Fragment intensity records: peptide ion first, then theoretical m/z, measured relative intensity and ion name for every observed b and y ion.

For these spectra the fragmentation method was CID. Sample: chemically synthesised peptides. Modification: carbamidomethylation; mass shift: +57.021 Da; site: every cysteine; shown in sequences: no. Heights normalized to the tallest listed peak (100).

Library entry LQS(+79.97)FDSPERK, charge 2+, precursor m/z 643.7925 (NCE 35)
242.150	23	b2
303.214	29	y2
308.674	3	y5²⁺
409.148	10	b3
432.257	1	y3
439.722	5	y7²⁺
523.221	29	y8²⁺
529.309	45	y4
556.217	2	b4
570.740	6	b9²⁺
587.250	9	y9²⁺
616.341	100	y5
671.244	42	b5
731.368	20	y6
758.276	5	b6
878.437	36	y7
984.371	10	b8
1045.435	17	y8
1140.472	13	b9

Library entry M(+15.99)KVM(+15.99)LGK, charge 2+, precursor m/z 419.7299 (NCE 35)
147.113	13	y1
204.134	20	y2
276.138	20	b2
317.218	20	y3
346.212	20	y6²⁺
375.206	20	b3
464.254	27	y4
522.241	7	b4
563.322	100	y5
635.326	13	b5
691.417	13	y6
692.347	27	b6

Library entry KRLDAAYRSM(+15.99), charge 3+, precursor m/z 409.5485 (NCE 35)
143.105	1	b2²⁺
166.053	3	y1
253.085	13	y2
257.161	21	b4²⁺
285.203	2	b2
286.628	21	y4²⁺
292.679	9	b5²⁺
322.147	21	y5²⁺
328.198	19	b6²⁺
357.666	5	y6²⁺
398.287	40	b3
409.186	2	y3
471.721	1	y8²⁺
487.780	8	b8²⁺
513.314	8	b4
531.296	7	b9²⁺
549.772	8	y9²⁺
572.250	100	y4
584.352	5	b5
643.287	18	y5
655.389	3	b6
714.324	22	y6

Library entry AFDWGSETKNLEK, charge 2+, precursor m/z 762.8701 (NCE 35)
276.155	4	y2
334.140	10	b3
389.239	4	y3
474.753	3	y8²⁺
503.282	16	y4
520.219	4	b4
568.754	2	b10²⁺
577.241	5	b5
596.304	100	y10²⁺
625.296	2	b11²⁺
631.377	9	y5
653.817	50	y11²⁺
664.273	4	b6
689.817	4	b12²⁺
727.352	12	y12²⁺
732.425	22	y6
793.315	4	b7
861.468	10	y7
894.363	5	b8
948.500	20	y8
1005.521	58	y9
1022.458	3	b9
1136.501	5	b10
1191.600	11	y10
1249.585	10	b11
1306.627	9	y11
1378.627	16	b12

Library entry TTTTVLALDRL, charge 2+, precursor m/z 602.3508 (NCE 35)
203.103	3	b2
288.203	4	y2
403.230	17	y3
405.198	1	b4
450.779	2	y8²⁺
501.303	3	y9²⁺
504.266	11	b5
516.314	18	y4
536.803	100	b10²⁺
551.827	2	y10²⁺
587.351	21	y5
617.350	4	b6
688.388	7	b7
700.435	46	y6
799.504	6	y7
801.472	7	b8
900.551	4	y8
916.499	4	b9
1001.599	10	y9
1072.600	6	b10

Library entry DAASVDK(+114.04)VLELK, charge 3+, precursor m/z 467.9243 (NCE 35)
147.113	1	y1
187.071	19	b2
251.665	3	y4²⁺
258.108	6	b3
260.197	6	y2
301.200	1	y5²⁺
345.140	3	b4
389.239	8	y3
401.190	3	b7²⁺
422.269	8	y6²⁺
444.209	3	b5
450.725	6	b8²⁺
479.782	6	y7²⁺
502.324	25	y4
507.267	2	b9²⁺
529.316	7	y8²⁺
559.236	2	b6
571.788	3	b10²⁺
572.832	53	y9²⁺
601.392	9	y5
608.351	100	y10²⁺
628.330	2	b11²⁺
643.869	10	y11²⁺
801.374	2	b7
900.442	1	b8

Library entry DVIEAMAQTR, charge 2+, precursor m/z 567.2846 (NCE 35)
175.119	4	y1
215.103	19	b2
276.167	30	y2
328.187	24	b3
404.225	44	y3
457.229	29	b4
460.237	100	y8²⁺
475.262	70	y4
528.266	43	b5
606.303	67	y5
659.307	49	b6
677.340	71	y6
730.344	43	b7
806.383	80	y7
858.403	26	b8
919.467	32	y8
959.450	14	b9